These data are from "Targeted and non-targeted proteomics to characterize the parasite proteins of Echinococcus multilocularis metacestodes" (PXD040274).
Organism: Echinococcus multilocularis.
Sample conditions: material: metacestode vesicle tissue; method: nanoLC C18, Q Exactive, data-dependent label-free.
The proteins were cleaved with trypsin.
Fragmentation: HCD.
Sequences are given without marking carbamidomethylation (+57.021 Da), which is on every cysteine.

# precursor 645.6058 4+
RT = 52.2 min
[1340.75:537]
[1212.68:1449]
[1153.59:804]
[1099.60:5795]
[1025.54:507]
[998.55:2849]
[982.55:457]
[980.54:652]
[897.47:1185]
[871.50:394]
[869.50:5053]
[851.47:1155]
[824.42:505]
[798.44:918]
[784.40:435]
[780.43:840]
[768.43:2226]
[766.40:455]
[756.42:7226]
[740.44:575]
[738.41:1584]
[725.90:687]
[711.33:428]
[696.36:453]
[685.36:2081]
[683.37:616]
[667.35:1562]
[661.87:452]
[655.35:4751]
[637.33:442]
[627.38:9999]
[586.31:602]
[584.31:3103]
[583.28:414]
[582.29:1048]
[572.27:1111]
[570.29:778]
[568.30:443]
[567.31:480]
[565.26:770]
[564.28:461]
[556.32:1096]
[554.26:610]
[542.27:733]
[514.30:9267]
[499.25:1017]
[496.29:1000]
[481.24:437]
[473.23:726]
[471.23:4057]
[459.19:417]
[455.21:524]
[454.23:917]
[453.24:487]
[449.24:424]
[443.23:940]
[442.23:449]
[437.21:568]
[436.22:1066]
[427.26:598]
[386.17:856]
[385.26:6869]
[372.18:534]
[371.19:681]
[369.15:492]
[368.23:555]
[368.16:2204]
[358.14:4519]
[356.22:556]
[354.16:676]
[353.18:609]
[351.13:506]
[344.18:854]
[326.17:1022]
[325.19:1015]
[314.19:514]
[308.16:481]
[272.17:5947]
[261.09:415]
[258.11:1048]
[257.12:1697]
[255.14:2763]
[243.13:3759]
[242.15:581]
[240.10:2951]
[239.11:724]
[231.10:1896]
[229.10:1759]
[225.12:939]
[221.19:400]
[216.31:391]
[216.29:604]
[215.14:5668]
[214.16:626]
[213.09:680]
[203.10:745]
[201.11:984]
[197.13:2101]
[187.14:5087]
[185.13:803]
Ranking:
- LTPMELLALEQQITELELELPR - 99%
Modifications: none; Elemental formula: C115H195N27O37S; Precursor mass error: +0.5 ppm; Intensity explained: 82%; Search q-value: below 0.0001; Protein: Ezrin (EmuJ_000517000, A0A068Y6H9); Residues: 246-267; Organism: Echinococcus multilocularis
Annotated peaks: 185.13 internal LA, 187.14 a2+, 197.13 b2-H2O+, 201.11 internal PM-CO, 203.10 internal TE-CO, 213.09 internal TE-H2O, 214.16 internal QI-CO, 215.14 b2+, 225.12 internal EL-H2O, 229.10 internal PM, 231.10 internal TE, 240.10 internal EQ-H2O, 242.15 internal QI, 243.13 internal EL, 255.14 y2-NH3+, 257.12 internal QQ, 258.11 internal EQ, 261.09 internal ME, 272.17 y2+, 314.19 y5++, 326.17 internal ITE-H2O, 344.18 internal ITE, 353.18 internal LEQ-H2O, 354.16 internal ELE-H2O, 356.22 internal ELL, 358.14 internal PME, 368.16 internal EQQ-H2O, 368.23 y3-NH3+, 371.19 internal LEQ, 372.18 internal ELE, 385.26 y3+, 386.17 internal EQQ, 442.23 internal ALEQ, 443.23 b4+, 459.19 internal TPME, 471.23 internal PMEL, 473.23 internal TELE, 496.29 y4-H2O+, 514.30 y4+, 554.26 b5-H2O+, 572.27 b5+, 584.31 internal PMELL, 627.38 y5+, 655.35 internal PMELLA, 661.87 y11-H2O++, 667.35 b6-H2O+, 685.36 b6+, 725.90 y12-H2O++, 756.42 y6+, 780.43 b7-H2O+, 798.44 b7+, 851.47 b8-H2O+, 869.50 y7+, 980.54 y8-H2O+, 982.55 b9+, 998.55 y8+, 1099.60 y9+, 1212.68 y10+, 1340.75 y11+